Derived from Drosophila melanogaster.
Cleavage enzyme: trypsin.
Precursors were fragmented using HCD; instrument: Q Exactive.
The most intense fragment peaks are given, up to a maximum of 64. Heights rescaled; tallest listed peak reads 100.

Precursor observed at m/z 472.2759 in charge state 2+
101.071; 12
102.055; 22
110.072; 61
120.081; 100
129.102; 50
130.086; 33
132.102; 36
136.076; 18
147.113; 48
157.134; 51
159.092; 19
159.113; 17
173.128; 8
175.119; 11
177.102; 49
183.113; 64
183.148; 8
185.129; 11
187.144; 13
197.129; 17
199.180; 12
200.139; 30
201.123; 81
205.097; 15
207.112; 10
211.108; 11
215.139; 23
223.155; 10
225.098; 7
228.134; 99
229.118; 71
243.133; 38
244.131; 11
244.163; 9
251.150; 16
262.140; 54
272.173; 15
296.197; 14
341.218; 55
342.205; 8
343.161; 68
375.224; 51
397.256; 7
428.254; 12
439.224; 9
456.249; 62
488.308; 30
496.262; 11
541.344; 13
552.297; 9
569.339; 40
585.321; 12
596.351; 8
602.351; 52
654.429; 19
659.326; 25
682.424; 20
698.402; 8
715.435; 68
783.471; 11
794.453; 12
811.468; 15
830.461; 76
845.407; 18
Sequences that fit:
- LDINLLDK: confident
Modifications: none | Molecular formula: C42H74N10O14 | Calculated mass: 942.5386 Da | Precursor mass error: -1.4 ppm | Matched intensity: 45% | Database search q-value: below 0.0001 | Protein's organism: Drosophila melanogaster | Measured neutral mass: 942.537 Da
Annotated peaks:
129.102 y1-H2O
130.086 y1-NH3
147.113 y1
201.123 a2
211.108 b2-H2O
229.118 b2
244.131 y2-H2O
262.140 y2
341.218 int(INL)
342.205 b3
343.161 int(DIN)
375.224 y3
428.254 a4
456.249 b4
488.308 y4
585.321 y5-NH3
602.351 y5
698.402 y6-NH3
715.435 y6
830.461 y7